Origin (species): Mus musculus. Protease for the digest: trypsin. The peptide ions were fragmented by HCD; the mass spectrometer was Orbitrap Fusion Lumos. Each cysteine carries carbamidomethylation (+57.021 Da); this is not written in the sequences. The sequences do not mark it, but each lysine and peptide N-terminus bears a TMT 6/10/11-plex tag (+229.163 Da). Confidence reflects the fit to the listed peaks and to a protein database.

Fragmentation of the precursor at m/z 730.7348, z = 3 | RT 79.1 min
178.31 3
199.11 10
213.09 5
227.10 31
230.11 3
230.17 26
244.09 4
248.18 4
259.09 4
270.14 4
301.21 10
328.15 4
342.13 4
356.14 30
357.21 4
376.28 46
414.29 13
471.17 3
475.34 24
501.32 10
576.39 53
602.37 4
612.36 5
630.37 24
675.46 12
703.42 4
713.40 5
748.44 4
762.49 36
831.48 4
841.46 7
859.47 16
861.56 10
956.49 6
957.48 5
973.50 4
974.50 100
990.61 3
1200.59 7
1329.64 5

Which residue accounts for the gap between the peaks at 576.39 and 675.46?
The step is 99.07; valine (V) has residue mass 99.07 and matches it.

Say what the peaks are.
  376.28 y1 +K
  475.34 y2 +V
  576.39 y3 +T
  675.46 y4 +V
  762.49 y5 +S
  861.56 y6 +V
  990.61 y7 +E
  301.21 b1 +A
  414.29 b2 +L
  501.32 b3 +S
  630.37 b4 +E
  859.47 b6 +TQ
  974.50 b7 +D
  1200.59 b9 +PE
  1329.64 b10 +E
  612.36 b4-H2O
  713.40 b5-H2O
  841.46 b6-H2O
  956.49 b7-H2O
  957.48 b7-NH3
  602.37 a4
  831.48 a6
  199.11 int(PE-CO)
  213.09 int(DP)
  227.10 int(PE)
  230.11 int(TQ)
  244.09 int(QD)
  259.09 int(EE)
  342.13 int(DPE)
  356.14 int(PEE)
  471.17 int(DPEE)
  230.17 intact tag

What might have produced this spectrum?
ALSETQDPEEVSVTVK
Confidence: 0.99